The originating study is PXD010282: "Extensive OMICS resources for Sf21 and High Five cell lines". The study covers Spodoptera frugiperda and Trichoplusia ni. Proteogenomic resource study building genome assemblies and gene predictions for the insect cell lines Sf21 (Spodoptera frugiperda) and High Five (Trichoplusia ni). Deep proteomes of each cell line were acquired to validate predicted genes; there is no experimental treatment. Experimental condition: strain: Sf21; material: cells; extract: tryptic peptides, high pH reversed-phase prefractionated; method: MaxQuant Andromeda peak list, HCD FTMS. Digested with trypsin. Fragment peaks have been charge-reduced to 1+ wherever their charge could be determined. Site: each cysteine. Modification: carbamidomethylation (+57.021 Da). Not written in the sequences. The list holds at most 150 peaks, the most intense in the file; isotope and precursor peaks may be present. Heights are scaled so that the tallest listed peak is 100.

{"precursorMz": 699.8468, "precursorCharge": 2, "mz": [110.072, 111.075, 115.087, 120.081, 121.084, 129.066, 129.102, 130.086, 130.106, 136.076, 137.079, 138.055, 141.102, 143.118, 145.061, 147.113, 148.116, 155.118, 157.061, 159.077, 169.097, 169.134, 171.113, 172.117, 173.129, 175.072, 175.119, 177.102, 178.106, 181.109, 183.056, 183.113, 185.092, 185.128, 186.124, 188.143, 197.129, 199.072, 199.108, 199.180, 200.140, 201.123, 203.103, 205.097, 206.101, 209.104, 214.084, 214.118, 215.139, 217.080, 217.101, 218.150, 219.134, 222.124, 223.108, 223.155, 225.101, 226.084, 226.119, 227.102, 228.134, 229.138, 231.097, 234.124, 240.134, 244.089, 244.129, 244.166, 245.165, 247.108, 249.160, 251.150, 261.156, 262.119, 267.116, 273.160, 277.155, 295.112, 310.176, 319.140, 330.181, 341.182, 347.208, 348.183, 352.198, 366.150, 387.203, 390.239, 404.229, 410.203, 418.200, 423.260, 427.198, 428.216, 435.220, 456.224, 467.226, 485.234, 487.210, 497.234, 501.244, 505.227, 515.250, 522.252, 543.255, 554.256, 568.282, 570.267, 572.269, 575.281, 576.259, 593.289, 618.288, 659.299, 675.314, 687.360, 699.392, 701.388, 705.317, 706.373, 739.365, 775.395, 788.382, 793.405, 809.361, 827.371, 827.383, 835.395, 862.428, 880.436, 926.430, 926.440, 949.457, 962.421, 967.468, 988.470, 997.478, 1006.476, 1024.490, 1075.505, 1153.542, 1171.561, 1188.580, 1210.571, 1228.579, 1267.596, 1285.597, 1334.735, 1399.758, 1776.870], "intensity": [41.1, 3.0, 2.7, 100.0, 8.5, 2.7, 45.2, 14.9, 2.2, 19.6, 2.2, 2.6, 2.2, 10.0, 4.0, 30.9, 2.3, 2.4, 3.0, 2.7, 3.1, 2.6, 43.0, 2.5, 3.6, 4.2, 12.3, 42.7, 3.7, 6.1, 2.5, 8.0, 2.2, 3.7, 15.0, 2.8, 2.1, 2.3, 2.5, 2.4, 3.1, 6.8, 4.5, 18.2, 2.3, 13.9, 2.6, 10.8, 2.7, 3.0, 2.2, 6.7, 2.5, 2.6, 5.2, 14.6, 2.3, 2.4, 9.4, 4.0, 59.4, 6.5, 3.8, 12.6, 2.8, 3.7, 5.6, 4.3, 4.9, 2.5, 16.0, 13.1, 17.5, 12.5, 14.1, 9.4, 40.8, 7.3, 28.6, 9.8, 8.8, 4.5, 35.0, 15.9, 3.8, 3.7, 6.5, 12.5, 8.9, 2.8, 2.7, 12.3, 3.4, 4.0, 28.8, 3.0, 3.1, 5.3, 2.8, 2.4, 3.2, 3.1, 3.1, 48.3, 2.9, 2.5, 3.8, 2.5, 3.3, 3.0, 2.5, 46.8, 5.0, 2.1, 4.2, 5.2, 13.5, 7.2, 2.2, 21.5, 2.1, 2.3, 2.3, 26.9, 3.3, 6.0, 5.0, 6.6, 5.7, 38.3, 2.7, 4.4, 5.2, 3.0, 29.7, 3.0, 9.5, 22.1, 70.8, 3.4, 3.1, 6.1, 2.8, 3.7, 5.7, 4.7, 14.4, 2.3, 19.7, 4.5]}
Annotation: 147.113: y1 +K, 261.156: y2 +N, 435.220: y4 +SS, 522.252: y5 +S, 593.289: y6 +A, 706.373: y7 +L, 793.405: y8 +S, 880.436: y9 +S, 967.468: y10 +S, 1024.490: y11 +G, 1171.561: y12 +F, 1228.579: y13 +G, 1285.597: y14 +G, 171.113: b2 +LG, 228.134: b3 +G, 129.102: y1-H2O, 130.086: y1-NH3, 244.129: y2-NH3, 330.181: y3-H2O, 505.227: y5-NH3, 575.281: y6-H2O, 576.259: y6-NH3, 775.395: y8-H2O, 862.428: y9-H2O, 949.457: y10-H2O, 1006.476: y11-H2O, 1153.542: y12-H2O, 1210.571: y13-H2O, 1267.596: y14-H2O, 501.244: b6-H2O, 675.314: b8-H2O, 143.118: a2, 200.140: a3, 145.061: internal GS, 157.061: internal SS-H2O, 159.077: internal AS, 173.129: internal SL-CO, 175.072: internal SS, 177.102: internal GF-CO, 183.113: internal SL-H2O, 185.128: internal LA, 201.123: internal SL, 205.097: internal GF, 262.119: internal GGF, 319.140: internal GGFG, 120.081: imm(F), 121.084: imm(F) iso1, 130.106: y1-H2O iso1, 148.116: y1 iso1, 172.117: b2 iso1, 178.106: internal GF-CO iso1, 206.101: internal GF iso1, 229.138: b3 iso1
Match: LGGFGSSSLASSSNK
Conf.: 99%
Modified residues: none
Chemical formula: C58H95N17O23
Calculated mass: 1397.6787 Da
Matched intensity: 58%
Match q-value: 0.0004
Stretches of unproven order: none